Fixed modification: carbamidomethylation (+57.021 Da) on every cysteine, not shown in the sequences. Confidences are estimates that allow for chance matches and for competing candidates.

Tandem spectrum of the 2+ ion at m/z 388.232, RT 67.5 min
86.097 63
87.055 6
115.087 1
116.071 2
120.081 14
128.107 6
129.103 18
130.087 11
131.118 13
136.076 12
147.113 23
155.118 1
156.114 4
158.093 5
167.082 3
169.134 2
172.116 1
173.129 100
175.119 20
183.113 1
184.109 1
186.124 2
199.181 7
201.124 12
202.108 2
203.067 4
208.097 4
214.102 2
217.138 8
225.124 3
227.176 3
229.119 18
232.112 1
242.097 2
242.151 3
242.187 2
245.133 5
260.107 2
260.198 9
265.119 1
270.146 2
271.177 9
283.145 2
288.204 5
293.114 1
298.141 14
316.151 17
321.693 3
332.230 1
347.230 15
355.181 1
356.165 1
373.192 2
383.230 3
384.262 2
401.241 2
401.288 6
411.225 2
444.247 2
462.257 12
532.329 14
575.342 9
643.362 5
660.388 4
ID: SLIDSLK
Assignment confidence: 98%
Modified residues: none | Chemical formula: C34H62N8O12 | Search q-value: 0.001 | Protein match: Septum site-determining protein MinD (minD, D5RC51) | Position in protein: 105-111
Annotated peaks: 173.129 a2, 86.097 Imm-L/I, 147.113 y1, 229.119 internal-ID, 129.103 y1-H2O, 316.151 internal-IDS, 347.230 y3, 298.141 internal-IDS-H2O, 462.257 y4, 201.124 b2, 130.087 y1-NH3, 575.342 y5, 260.198 y2, 199.181 internal-LI-CO, 203.067 internal-DS, 227.176 internal-LI, 444.247 y4-H2O, 242.187 y2-H2O, 411.225 b4-H2O, 183.113 b2-H2O

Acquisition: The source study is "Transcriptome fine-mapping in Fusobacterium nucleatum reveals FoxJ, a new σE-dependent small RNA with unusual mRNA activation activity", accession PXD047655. The sample under study is from Fusobacterium nucleatum subsp. nucleatum ATCC 23726. Sample conditions: strain: ATCC 23726; material: cells; genome: NZ_CP028109.1. The protease here was trypsin. Fragmentation by HCD; spectra measured on Orbitrap Fusion.